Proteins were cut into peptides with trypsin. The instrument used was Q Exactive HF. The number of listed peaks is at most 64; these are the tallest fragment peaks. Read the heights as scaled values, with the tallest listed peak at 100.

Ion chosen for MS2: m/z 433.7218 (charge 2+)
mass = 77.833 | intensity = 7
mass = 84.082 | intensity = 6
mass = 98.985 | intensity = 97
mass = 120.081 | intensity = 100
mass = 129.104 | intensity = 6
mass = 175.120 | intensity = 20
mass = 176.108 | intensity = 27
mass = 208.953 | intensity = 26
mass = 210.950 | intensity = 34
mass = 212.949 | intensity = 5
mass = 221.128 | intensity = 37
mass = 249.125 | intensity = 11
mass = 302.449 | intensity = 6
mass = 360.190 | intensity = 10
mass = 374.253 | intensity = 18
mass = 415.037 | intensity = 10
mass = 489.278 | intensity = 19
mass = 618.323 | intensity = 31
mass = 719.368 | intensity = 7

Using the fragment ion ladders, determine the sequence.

The 2+ precursor ion, m/z 433.7218, has neutral mass 865.429 Da.

Starting from water plus a proton (19.018), the y series reads from the C-terminus:
y1 175.120: +156.102 = R
y3 374.253: +199.133 = a gap consistent with A + K
y4 489.278: +115.025 = D
y5 618.323: +129.045 = E
y6 719.368: +101.045 = T
Spacing between the final y ion and MH+: 147.07 = F

Reading, N- to C-terminus: FTED{199.133}R (unresolved stretches are given as masses).

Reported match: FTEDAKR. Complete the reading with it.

199.133 = AK (calculated 199.132)
Total: 865.429 Da calculated, 865.429 Da from the precursor.

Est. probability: 99%
Labelled peaks: K-NH3 immonium (84.08), F immonium (120.08), y1 (175.12), a2 (221.13), b2 (249.13), y6 2+ (360.19), y3 (374.25), y4 (489.28), y5 (618.32), y6 (719.37)